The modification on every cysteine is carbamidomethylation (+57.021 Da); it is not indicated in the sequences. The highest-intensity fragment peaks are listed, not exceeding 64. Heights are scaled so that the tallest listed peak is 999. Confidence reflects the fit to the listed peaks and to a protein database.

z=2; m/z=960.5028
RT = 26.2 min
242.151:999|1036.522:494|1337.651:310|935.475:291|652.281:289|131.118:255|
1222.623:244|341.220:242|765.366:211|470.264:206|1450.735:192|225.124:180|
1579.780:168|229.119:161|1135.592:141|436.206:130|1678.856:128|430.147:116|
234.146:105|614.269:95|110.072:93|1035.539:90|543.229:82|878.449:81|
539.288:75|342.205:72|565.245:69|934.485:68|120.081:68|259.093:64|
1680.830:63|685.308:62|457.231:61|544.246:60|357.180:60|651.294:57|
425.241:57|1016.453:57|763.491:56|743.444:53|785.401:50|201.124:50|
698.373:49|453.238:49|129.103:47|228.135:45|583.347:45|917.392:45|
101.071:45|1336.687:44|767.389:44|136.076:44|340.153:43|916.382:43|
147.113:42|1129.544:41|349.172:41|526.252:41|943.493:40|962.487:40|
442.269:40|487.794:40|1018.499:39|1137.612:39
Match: LQVELDSVTGLLSQ[Deamidated]SDSK 0.99
Chemical formula: C81H138N20O33; Theoretical neutral mass: 1918.9735 Da; Error: +9.1 ppm; Matched intensity: 74%; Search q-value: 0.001; Protein: Myosin-9 (Myh9, Q8VDD5); Location: 1278-1295; Measured neutral mass: 1918.991 Da; Residues the ladder does not order: L1-Q2
Peak identities:
- 101.071: immonium Q
- 129.103: y1-H2O+
- 147.113: y1+
- 201.124: VT internal
- 225.124: b2-NH3+
- 228.135: QV internal
- 229.119: VE internal
- 234.146: y2+
- 242.151: b2+
- 341.220: b3+
- 342.205: VEL internal
- 349.172: y3+
- 357.180: QVE internal
- 436.206: y4+
- 442.269: a4+
- 453.238: b4-NH3+
- 457.231: VELD internal
- 470.264: b4+
- 565.245: y5+
- 583.347: b5+
- 652.281: y6+
- 698.373: b6+
- 765.366: y7+
- 767.389: b7-H2O+
- 785.401: b7+
- 878.449: y8+
- 935.475: y9+
- 1036.522: y10+
- 1135.592: y11+
- 1137.612: b11-H2O+
- 1222.623: y12+
- 1337.651: y13+
- 1450.735: y14+
- 1579.780: y15+
- 1678.856: y16+

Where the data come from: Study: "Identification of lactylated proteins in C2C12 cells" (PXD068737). Sample origin: Mus musculus. Experimental condition: strain: C2C12; material: cells; treatment: lactate; dose: 50 mM; extract: anti-lactyl-lysine immunoprecipitation. The digesting enzyme was trypsin. The instrument was Orbitrap Exploris 480, and the fragmentation method was HCD.